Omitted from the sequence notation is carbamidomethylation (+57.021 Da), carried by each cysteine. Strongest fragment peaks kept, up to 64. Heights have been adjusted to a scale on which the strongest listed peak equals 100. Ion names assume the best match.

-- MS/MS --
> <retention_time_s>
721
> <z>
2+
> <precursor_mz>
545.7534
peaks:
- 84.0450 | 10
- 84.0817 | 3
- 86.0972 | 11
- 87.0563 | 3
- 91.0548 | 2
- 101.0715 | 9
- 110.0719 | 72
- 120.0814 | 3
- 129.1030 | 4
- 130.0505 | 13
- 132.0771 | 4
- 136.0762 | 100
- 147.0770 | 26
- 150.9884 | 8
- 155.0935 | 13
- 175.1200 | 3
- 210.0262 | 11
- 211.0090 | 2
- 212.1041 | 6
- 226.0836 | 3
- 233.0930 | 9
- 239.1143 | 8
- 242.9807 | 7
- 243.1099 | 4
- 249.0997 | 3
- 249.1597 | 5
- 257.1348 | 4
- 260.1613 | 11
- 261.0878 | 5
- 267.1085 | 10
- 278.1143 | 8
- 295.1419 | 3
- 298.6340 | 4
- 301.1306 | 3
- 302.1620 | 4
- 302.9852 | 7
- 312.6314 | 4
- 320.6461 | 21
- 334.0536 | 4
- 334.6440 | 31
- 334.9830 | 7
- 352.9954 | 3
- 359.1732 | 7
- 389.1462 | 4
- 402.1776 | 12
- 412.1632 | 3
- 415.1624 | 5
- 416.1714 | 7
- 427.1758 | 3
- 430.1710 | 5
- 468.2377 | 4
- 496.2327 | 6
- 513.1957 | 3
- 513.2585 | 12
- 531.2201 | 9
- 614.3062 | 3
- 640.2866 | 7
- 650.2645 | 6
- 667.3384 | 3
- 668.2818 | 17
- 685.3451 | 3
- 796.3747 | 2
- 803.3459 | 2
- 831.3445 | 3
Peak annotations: imm Y at 136.0762, imm H at 110.0719, b5(2+) at 334.6440, y1 at 147.0770, b5 at 668.2818, y1-NH3 at 130.0505, a3 at 402.1776, imm L/I at 86.0972, y2 at 260.1613, b2 at 267.1085, imm E-H2O at 84.0450, b4 at 531.2201, imm Q at 101.0715, a2 at 239.1143, a5 at 640.2866, b6(2+) at 416.1714, b5-H2O at 650.2645, b3 at 430.1710, b3-H2O at 412.1632, b6 at 831.3445, internal HY at 301.1306, b2-H2O at 249.0997, a6 at 803.3459
Putative peptide: HEYTHYLQ, 98%
PTMs: none | Elemental formula: C50H67N13O15 | Precursor mass error: +3.9 ppm | Share of listed intensity explained: 63% | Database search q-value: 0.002 | Precursor neutral mass: 1089.492 Da | Peptide ends: one end was not made by the enzyme | Order not fixed by the main ion series: H1-E2

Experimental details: Digestion enzyme: trypsin. Instrument = Q Exactive HF; fragmentation = HCD.